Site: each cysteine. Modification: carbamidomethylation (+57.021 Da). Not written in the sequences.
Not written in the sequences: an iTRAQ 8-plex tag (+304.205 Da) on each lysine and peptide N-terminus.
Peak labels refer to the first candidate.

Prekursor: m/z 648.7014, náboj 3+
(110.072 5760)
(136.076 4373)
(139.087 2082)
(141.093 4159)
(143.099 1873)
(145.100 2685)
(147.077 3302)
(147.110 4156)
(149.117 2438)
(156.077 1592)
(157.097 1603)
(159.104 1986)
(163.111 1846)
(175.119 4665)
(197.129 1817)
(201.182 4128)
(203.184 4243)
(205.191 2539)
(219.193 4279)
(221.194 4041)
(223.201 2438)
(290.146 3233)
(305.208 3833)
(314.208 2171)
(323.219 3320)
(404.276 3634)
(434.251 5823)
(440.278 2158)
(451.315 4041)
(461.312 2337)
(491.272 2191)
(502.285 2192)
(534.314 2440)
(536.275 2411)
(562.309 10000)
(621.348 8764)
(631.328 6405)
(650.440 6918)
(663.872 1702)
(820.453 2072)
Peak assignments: 451.315: y1+, 663.872: y9++, 404.276: b1+
ID: VVDFGESEAVRK (prob. 90%)
Molecular formula: C72[13C]14H142N22[15N]2O26
Calculated mass: 1943.0937 Da
Matched intensity: 7%
Cleavages seen: 3 of 11
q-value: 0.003
Measured neutral mass: 1943.082 Da

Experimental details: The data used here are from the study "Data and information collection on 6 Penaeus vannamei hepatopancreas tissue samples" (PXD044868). The specimen is from Penaeus vannamei. Proteins were digested with trypsin. Acquisition instrument: Q Exactive HF.